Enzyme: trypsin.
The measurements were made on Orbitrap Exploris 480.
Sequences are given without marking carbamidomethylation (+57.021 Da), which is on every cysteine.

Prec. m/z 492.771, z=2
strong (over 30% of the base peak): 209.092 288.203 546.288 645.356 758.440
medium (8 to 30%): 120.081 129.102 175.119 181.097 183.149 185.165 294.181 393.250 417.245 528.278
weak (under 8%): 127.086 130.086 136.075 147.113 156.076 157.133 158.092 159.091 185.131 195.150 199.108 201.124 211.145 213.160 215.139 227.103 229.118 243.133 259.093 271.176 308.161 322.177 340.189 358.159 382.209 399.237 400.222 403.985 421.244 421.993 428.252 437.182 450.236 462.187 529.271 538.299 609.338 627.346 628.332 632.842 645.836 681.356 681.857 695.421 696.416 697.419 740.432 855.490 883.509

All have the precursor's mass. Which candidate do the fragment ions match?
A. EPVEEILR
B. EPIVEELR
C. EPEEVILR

EPIVEELR, candidate B.

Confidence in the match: 0.99
Peak labels: 158.092 (y1-NH3); 175.119 (y1); 183.149 (internal PI-CO); 185.165 (internal IV-CO); 199.108 (a2); 201.124 (internal VE-CO); 209.092 (b2-H2O); 211.145 (internal PI); 213.160 (internal IV); 215.139 (internal EL-CO); 227.103 (b2); 229.118 (internal VE); 243.133 (internal EL); 259.093 (internal EE); 271.176 (y2-NH3); 288.203 (y2); 322.177 (b3-H2O); 340.189 (b3); 358.159 (internal VEE); 399.237 (y3-H2O); 400.222 (y3-NH3); 417.245 (y3); 421.244 (b4-H2O); 428.252 (y7(2+)); 528.278 (y4-H2O); 546.288 (y4); 627.346 (y5-H2O); 628.332 (y5-NH3); 645.356 (y5); 740.432 (y6-H2O); 758.440 (y6); 855.490 (y7)